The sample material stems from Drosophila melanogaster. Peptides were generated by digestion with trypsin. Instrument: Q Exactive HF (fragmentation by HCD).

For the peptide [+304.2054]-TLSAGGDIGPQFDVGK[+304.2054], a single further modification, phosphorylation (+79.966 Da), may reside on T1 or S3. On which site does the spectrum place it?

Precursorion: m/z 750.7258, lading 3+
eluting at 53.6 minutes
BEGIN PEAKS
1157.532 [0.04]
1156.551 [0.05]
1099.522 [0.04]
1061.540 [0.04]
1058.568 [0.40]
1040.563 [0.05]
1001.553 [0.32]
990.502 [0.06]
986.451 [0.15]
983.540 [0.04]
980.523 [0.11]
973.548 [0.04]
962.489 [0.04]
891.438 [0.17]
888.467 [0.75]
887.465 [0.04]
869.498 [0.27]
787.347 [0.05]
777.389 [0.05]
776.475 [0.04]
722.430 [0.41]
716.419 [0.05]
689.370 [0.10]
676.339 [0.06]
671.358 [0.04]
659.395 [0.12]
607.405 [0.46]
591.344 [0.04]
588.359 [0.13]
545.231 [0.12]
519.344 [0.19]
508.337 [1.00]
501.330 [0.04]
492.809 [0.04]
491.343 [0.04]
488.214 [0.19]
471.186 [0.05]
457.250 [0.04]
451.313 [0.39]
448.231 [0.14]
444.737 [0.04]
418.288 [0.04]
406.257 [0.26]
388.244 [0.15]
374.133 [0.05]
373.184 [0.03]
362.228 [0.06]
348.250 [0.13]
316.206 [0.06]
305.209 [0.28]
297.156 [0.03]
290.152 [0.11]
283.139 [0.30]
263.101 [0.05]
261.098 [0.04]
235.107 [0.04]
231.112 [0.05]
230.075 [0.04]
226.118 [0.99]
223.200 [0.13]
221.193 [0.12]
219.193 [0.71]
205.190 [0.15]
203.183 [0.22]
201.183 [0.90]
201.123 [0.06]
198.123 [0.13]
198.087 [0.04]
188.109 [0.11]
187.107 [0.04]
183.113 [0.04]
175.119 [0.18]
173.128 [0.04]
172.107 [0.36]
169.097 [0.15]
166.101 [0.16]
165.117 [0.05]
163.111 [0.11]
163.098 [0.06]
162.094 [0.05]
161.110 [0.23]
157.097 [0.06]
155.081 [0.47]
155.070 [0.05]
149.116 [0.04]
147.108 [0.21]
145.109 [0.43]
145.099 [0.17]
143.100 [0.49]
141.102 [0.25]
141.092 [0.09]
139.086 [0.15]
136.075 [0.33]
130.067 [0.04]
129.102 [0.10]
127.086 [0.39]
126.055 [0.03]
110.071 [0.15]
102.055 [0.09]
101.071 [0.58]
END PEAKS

b1 at 406.257 and b2 at 519.344 will fit S3 but will not fit T1. The modification is located at S3, i.e. [+304.2054]-TLS[+79.9663]AGGDIGPQFDVGK[+304.2054].

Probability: 99%
Explained peaks:
ion	m/z
y1	451.313
y2	508.337
y3	607.405
y4	722.430
y5	869.498
b1	406.257
b2	519.344
b7	986.451
b8	1099.522
b9	1156.551
y6-17	980.523
b2-18	501.330
b3-98	588.359
b4-98	659.395
b5-98	716.419
b7-98	888.467
b8-98	1001.553
b9-98	1058.568
a2	491.343
int GGD	230.075
int GPQ	283.139
int PQF	373.184
int PQFD	488.214
imm Q	101.071
tag ion	305.209